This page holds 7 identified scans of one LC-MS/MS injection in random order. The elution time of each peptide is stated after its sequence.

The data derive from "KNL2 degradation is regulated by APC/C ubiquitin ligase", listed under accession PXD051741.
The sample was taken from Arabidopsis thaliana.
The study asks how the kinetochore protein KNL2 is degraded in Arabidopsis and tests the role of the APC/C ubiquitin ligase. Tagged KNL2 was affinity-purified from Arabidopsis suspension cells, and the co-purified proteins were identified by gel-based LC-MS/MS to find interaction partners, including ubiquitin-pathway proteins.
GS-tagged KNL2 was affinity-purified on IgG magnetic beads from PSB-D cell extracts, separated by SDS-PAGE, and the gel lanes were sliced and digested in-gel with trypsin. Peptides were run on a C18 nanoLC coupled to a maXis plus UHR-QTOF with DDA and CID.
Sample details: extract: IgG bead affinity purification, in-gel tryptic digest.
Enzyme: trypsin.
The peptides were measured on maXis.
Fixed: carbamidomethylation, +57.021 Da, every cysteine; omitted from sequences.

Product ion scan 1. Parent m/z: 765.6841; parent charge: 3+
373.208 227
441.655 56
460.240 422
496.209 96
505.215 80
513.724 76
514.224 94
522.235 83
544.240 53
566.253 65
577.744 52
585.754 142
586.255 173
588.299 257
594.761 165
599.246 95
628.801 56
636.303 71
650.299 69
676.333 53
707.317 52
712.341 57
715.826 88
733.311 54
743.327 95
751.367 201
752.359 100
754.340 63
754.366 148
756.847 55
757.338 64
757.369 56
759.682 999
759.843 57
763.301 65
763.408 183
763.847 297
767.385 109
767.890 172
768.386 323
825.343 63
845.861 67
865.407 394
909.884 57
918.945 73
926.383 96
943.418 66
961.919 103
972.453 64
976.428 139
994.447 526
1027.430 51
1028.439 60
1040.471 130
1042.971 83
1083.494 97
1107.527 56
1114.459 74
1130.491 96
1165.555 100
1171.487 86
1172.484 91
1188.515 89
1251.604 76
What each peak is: 373.208 y3; 460.240 y4; 588.299 y5; 751.367 y6; 865.407 y7; 994.447 y8; 1107.527 y9; 1251.604 y11; 1040.471 y18^2+; 943.418 b8; 566.253 b10^2+; 1188.515 b11; 594.761 b11^2+; 715.826 b13^2+; 961.919 b17^2+; 976.428 y8-H2O; 599.246 b5-NH3; 825.343 b7-NH3; 926.383 b8-NH3; 1027.430 b9-NH3; 513.724 b9-H2O^2+; 514.224 b9-NH3^2+; 1114.459 b10-NH3; 1171.487 b11-NH3; 585.754 b11-H2O^2+; 586.255 b11-NH3^2+; 707.317 b13-NH3^2+; 763.847 b14-H2O^2+; 845.861 b15-NH3^2+; 909.884 b16-NH3^2+; 759.682 p-H2O^3+; 1028.439 b9-NH3 isotope; 1172.484 b11-NH3 isotope
What it could be: {"QSEDRPETTSGIENYQSPEK": "99%"}
Recorded at 25.8 min

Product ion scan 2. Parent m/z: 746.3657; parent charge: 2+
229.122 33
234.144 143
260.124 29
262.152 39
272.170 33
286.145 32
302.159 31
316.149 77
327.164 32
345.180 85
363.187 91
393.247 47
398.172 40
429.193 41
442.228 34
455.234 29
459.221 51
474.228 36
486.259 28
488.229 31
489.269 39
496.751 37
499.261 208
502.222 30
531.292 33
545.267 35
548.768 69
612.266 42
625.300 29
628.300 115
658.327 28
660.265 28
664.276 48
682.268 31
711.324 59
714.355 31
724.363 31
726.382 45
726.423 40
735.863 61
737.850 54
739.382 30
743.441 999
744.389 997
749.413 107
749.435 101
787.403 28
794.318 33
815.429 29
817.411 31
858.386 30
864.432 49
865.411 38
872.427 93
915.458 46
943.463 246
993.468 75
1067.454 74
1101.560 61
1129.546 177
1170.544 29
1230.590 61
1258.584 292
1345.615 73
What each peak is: 234.144 y2; 363.187 y3; 864.432 y7; 993.468 y8; 499.261 b5; 628.300 b6; 872.427 b8; 943.463 b9; 1129.546 b10; 1258.584 b11; 1345.615 b12; 345.180 y3-H2O; 488.229 y8-H2O^2+; 1230.590 a11; 737.850 p-NH3^2+
What it could be: {"RGGIDEPFAWESK": "99%"}
Recorded at 38.7 min

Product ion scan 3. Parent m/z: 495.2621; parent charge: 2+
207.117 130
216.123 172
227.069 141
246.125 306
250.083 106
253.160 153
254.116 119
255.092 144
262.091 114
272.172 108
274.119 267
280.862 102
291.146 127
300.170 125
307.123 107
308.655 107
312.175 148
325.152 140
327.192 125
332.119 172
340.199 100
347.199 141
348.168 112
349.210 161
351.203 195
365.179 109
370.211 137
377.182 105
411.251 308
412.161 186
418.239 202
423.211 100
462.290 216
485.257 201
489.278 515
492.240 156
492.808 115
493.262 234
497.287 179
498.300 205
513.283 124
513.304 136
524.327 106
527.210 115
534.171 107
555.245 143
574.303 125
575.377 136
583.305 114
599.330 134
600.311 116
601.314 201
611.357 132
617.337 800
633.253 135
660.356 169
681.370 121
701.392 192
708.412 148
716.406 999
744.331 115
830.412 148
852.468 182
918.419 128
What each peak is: 418.239 y4; 489.278 y5; 617.337 y6; 716.406 y7; 274.119 b2; 599.330 y6-H2O; 600.311 y6-NH3; 300.170 y6-H2O^2+; 246.125 a2; 370.211 internal VQAA
What it could be: {"SWVQAAATR": "99%"}
Recorded at 25.8 min

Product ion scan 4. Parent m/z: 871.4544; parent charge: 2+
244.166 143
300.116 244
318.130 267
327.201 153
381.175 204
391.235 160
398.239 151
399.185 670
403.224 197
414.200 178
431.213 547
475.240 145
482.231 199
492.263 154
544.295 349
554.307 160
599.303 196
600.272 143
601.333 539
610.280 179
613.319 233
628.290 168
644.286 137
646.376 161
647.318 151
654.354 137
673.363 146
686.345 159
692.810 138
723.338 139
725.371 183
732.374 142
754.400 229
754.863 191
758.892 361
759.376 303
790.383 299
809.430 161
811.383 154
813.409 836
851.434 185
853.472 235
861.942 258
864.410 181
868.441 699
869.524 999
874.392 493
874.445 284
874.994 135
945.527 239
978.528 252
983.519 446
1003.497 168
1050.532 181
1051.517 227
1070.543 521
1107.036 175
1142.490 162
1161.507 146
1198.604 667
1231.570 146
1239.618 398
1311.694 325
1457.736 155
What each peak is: 403.224 y3; 601.333 y5; 813.409 y7; 983.519 y9; 492.263 y9^2+; 1070.543 y10; 1198.604 y11; 1311.694 y12; 318.130 b3; 431.213 b4; 544.295 b5; 759.376 b7; 300.116 b3-H2O; 654.354 b6-H2O
What it could be: {"TSEIIQSLGPDPTLDR": "99%"}
Recorded at 48.6 min

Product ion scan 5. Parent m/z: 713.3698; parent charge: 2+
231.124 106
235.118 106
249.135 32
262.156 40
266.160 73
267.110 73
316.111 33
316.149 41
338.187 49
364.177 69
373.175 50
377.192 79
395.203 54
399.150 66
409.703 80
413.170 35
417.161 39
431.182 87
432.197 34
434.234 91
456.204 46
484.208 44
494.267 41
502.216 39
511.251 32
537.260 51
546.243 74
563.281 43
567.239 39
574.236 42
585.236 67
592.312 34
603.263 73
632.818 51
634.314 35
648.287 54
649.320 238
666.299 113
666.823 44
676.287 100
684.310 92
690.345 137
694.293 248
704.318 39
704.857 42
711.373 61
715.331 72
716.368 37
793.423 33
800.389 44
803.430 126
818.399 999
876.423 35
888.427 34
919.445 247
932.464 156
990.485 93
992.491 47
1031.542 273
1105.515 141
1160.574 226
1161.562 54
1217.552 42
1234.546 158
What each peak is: 262.156 y2; 690.345 y6; 803.430 y7; 932.464 y8; 1031.542 y9; 1160.574 y10; 649.320 y11^2+; 266.160 b2; 395.203 b3; 494.267 b4; 793.423 b7; 249.135 b2-NH3; 377.192 b3-H2O; 704.857 p-NH3^2+
What it could be: {"KHEVEIGELESR": "99%"}
Recorded at 22.7 min

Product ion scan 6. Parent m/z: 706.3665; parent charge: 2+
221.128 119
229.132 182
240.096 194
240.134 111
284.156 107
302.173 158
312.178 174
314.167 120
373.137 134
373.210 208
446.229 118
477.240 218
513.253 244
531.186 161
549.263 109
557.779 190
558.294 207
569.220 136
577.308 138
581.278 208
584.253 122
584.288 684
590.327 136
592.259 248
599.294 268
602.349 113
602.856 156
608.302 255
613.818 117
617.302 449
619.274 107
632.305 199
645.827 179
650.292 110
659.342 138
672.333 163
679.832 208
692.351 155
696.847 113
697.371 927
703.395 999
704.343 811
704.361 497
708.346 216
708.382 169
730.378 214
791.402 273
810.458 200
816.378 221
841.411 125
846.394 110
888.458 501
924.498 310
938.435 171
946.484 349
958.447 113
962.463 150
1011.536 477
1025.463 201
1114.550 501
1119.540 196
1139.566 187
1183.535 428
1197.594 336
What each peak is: 312.178 y2; 513.253 y4; 584.288 y5; 697.371 y6; 810.458 y7; 924.498 y8; 1011.536 y9; 1197.594 y11; 599.294 y11^2+
What it could be: {"TLGESNLIANSHR": "99%"}
Recorded at 25.2 min

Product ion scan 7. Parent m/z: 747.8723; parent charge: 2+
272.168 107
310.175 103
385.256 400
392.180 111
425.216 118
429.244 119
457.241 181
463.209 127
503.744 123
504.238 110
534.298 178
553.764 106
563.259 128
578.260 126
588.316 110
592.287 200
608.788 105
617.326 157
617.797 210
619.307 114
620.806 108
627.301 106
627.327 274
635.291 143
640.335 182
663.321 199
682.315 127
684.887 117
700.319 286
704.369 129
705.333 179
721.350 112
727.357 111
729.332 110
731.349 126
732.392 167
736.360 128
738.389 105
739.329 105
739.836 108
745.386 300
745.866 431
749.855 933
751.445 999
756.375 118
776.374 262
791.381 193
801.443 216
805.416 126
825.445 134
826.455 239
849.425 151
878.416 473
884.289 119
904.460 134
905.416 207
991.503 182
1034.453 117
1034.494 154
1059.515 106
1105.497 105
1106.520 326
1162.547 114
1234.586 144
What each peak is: 592.287 y5; 663.321 y6; 791.381 y7; 878.416 y8; 991.503 y9; 1106.520 y10; 553.764 y10^2+; 1234.586 y11; 617.797 y11^2+; 504.238 b4; 617.326 b5; 704.369 b6; 608.788 y11-H2O^2+
What it could be: {"FLQDLSQACGLSR": "99%"}
Recorded at 44.6 min